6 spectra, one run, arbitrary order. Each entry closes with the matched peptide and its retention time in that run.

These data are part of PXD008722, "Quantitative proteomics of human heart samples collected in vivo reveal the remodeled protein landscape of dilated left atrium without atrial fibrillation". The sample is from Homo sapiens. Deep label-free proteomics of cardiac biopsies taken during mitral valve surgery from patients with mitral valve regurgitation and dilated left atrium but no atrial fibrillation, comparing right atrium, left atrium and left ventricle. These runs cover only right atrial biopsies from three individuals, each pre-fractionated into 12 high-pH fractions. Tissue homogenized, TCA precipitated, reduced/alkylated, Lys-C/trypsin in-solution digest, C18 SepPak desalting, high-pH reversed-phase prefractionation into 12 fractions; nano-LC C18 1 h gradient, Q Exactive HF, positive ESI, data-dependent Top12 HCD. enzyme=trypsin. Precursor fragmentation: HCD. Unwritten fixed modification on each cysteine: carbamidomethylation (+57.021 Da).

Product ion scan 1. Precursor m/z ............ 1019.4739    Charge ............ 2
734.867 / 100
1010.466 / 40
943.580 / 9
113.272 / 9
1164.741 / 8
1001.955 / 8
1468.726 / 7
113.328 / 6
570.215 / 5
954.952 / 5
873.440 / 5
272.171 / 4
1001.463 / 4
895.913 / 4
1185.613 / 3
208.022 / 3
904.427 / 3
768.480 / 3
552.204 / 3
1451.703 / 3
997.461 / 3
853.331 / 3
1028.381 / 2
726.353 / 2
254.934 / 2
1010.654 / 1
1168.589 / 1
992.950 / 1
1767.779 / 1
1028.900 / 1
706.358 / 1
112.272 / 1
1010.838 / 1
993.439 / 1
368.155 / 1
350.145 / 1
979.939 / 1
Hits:
  ETHSDGPEQCELVQRPR - 99%
Peak assignments: 272.171 (y2), 350.145 (b3-H2O), 368.155 (b3), 552.204 (b5-H2O), 570.215 (b5), 706.358 (y11++), 726.353 (y12-NH3++), 734.867 (y12++), 768.480 (y6), 853.331 (b8), 895.913 (y15-NH3++), 904.427 (y15++), 954.952 (y16++), 1010.466 (p-H2O++), 1168.589 (y9-NH3), 1185.613 (y9), 1451.703 (y12-NH3), 1468.726 (y12)
tR = 18.4 min

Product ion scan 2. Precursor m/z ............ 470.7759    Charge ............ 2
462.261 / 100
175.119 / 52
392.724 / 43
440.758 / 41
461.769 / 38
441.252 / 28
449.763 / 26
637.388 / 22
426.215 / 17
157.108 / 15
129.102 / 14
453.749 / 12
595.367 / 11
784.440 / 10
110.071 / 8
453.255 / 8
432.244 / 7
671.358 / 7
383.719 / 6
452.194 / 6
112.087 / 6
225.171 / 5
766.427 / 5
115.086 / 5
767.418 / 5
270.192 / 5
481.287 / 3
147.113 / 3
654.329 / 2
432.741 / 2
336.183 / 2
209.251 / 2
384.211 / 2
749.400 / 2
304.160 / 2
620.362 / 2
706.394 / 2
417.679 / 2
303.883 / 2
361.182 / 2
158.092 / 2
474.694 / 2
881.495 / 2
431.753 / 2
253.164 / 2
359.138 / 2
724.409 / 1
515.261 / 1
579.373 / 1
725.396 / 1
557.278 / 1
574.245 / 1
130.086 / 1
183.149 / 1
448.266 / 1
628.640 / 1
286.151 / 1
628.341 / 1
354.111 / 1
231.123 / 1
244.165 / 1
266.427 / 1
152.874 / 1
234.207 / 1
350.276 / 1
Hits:
  RLPNRER - 95%
Peak assignments: 112.087 (imm(R-NH3)), 157.108 (y1-H2O), 158.092 (y1-NH3), 175.119 (y1), 253.164 (b2-NH3), 270.192 (b2), 286.151 (y2-H2O), 304.160 (y2), 336.183 (y5++), 383.719 (b6++), 384.211 (y6-NH3++), 392.724 (y6++), 461.769 (p-H2O++), 462.261 (p-NH3++), 481.287 (b4), 557.278 (y4-NH3), 620.362 (b5-NH3), 637.388 (b5), 654.329 (y5-NH3), 671.358 (y5), 749.400 (b6-NH3), 766.427 (b6), 767.418 (y6-NH3), 784.440 (y6)
tR = 5.5 min

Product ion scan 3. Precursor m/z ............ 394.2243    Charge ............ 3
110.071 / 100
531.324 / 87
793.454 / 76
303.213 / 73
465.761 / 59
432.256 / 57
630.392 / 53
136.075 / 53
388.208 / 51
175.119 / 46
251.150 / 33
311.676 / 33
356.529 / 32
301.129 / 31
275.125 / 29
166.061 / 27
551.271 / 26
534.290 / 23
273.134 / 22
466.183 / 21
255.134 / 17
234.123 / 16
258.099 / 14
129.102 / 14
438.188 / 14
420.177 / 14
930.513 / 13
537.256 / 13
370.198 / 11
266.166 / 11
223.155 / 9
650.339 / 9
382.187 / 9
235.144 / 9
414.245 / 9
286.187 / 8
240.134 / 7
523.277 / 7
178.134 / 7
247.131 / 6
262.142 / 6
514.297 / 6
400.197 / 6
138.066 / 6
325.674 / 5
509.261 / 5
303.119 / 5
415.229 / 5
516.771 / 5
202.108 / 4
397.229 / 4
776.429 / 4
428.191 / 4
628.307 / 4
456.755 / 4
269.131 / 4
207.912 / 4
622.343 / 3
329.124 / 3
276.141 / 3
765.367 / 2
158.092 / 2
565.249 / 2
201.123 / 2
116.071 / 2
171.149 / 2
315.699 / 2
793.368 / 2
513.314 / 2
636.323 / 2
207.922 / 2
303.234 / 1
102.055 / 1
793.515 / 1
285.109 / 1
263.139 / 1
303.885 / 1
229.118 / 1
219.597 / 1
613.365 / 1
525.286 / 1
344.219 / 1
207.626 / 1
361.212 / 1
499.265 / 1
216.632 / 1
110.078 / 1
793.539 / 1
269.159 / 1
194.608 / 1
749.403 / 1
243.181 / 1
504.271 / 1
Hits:
  IHHYVVEKR - 99%
Peak assignments: 102.055 (imm(E)), 110.071 (imm(H)), 136.075 (imm(Y)), 158.092 (y1-NH3), 175.119 (y1), 194.608 (b3++), 201.123 (internal-VE-CO), 207.626 (y3-H2O++), 216.632 (y3++), 223.155 (a2), 229.118 (internal-VE), 235.144 (internal-YV-CO), 247.131 (internal-HH-CO), 251.150 (b2), 263.139 (internal-YV), 266.166 (y4++), 273.134 (internal-HY-CO), 275.125 (internal-HH), 276.141 (b4++), 286.187 (y2-NH3), 301.129 (internal-HY), 303.213 (y2), 315.699 (y5++), 325.674 (b5++), 356.529 (y8+++), 370.198 (b3-H2O), 388.208 (b3), 397.229 (y6++), 400.197 (internal-HYV), 414.245 (y3-H2O), 415.229 (y3-NH3), 432.256 (y3), 438.188 (internal-HHY), 456.755 (y7-H2O++), 465.761 (y7++), 499.265 (internal-HYVV), 513.314 (y4-H2O), 514.297 (y4-NH3), 523.277 (a4), 525.286 (y8-H2O++), 531.324 (y4), 534.290 (y8++), 537.256 (internal-HHYV), 551.271 (b4), 613.365 (y5-NH3), 622.343 (a5), 630.392 (y5), 650.339 (b5), 749.403 (b6), 776.429 (y6-NH3), 793.454 (y6), 930.513 (y7)
tR = 7.1 min

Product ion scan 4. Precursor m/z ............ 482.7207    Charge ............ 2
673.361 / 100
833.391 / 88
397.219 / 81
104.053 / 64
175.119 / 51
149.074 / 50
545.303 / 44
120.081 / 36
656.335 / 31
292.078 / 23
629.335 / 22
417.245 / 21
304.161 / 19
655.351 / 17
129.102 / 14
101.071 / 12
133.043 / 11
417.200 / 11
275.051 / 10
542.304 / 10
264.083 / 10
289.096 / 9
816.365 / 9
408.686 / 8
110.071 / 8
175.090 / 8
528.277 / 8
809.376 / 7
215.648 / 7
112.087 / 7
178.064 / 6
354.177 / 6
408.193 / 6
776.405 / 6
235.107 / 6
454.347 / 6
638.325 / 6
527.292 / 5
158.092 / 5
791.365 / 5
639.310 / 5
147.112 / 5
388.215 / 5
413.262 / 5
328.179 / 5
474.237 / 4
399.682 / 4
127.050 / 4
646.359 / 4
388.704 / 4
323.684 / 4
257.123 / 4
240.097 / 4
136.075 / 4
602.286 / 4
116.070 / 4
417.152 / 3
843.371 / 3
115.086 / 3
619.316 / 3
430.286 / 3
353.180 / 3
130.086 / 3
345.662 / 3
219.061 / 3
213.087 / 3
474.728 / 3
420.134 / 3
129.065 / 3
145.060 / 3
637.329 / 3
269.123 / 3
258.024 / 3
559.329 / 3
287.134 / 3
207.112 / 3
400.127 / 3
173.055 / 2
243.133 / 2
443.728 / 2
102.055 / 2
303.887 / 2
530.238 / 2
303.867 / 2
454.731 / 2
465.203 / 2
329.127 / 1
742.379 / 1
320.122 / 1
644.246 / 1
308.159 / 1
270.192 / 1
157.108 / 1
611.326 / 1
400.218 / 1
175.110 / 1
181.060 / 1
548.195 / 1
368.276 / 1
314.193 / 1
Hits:
  MCQQLER - 99%
Peak assignments: 101.071 (imm(Q)), 102.055 (imm(E)), 104.053 (imm(M)), 112.087 (imm(R-NH3)), 133.043 (imm(C(cam))), 157.108 (y1-H2O), 158.092 (y1-NH3), 175.119 (y1), 243.133 (internal-LE), 257.123 (internal-QQ), 264.083 (a2), 287.134 (y2-NH3), 289.096 (internal-CQ), 292.078 (b2), 304.161 (y2), 328.179 (y5-H2O++), 400.218 (y3-NH3), 408.193 (y6-H2O++), 408.686 (y6-NH3++), 417.152 (internal-CQQ), 417.200 (y6++), 417.245 (y3), 420.134 (b3), 527.292 (y4-H2O), 528.277 (y4-NH3), 530.238 (internal-CQQL), 545.303 (y4), 548.195 (b4), 644.246 (b5-NH3), 655.351 (y5-H2O), 656.335 (y5-NH3), 673.361 (y5), 816.365 (y6-NH3), 833.391 (y6)
Likely interfering peptide: GDFSEVRR (2+), giving 173.055 (b2), 320.122 (b3), 430.286 (y3), 559.329 (y4), 646.359 (y5), 791.365 (b7)
tR = 12.6 min

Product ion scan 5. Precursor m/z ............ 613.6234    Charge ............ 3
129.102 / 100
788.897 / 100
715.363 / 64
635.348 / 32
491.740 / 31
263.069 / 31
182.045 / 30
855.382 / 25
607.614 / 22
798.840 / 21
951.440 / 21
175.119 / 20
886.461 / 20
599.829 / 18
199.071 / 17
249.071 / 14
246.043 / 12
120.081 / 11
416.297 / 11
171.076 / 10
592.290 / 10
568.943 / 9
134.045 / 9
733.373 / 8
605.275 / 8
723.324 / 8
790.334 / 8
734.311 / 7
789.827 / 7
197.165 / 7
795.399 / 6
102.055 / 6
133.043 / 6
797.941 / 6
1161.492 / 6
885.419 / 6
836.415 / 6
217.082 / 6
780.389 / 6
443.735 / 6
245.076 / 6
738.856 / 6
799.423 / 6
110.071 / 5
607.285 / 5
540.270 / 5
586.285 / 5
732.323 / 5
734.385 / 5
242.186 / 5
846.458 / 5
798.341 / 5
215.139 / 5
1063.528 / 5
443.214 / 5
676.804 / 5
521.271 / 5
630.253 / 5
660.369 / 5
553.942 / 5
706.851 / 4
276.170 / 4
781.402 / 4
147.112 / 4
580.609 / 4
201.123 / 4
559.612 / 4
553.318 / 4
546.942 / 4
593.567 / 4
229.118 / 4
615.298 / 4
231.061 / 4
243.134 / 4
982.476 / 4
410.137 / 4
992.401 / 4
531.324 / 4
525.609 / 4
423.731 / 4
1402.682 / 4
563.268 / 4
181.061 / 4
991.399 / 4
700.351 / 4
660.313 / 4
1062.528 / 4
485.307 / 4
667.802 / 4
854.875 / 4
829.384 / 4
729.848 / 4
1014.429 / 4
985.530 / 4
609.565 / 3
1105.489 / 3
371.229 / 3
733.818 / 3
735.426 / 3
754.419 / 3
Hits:
  DM[+15.9949]FCAGRVPEEDLKR - 99%
Peak assignments: 102.055 (imm(E)), 120.081 (imm(F)), 133.043 (imm(C(cam))), 175.119 (y1), 199.071 (b2-CH4SO), 263.069 (b2), 410.137 (b3), 416.297 (y3), 443.735 (y7++), 531.324 (y4), 592.290 (p-CH4SO+++), 599.829 (y10++), 607.614 (p-H2O+++), 635.348 (y11++), 660.369 (y5), 706.851 (y12-NH3++), 715.363 (y12++), 780.389 (y13-NH3++), 788.897 (y13++), 886.461 (y7), 985.530 (y8)
tR = 27.9 min

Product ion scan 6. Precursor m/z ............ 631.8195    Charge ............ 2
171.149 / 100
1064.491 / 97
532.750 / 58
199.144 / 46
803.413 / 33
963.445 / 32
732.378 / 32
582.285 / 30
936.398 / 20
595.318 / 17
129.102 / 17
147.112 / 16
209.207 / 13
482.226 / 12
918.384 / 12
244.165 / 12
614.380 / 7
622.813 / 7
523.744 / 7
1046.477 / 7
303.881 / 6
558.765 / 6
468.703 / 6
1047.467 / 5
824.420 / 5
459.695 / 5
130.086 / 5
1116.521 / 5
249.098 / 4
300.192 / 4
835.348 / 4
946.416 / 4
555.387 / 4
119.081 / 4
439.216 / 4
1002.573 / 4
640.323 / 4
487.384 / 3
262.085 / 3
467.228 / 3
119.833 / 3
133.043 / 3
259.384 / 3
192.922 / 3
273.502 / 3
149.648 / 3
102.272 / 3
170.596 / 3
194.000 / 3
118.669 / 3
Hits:
  VVTCAHRYEK - 99%
Peak assignments: 129.102 (y1-H2O), 130.086 (y1-NH3), 133.043 (imm(C(cam))), 147.112 (y1), 171.149 (a2), 199.144 (b2), 262.085 (internal-TC), 300.192 (b3), 439.216 (y3), 482.226 (y7++), 523.744 (y8-H2O++), 532.750 (y8++), 558.765 (b9++), 582.285 (y9++), 595.318 (y4), 622.813 (p-H2O++), 732.378 (y5), 803.413 (y6), 824.420 (b7), 946.416 (y7-NH3), 963.445 (y7), 1046.477 (y8-H2O), 1047.467 (y8-NH3), 1064.491 (y8), 1116.521 (b9)
tR = 7.6 min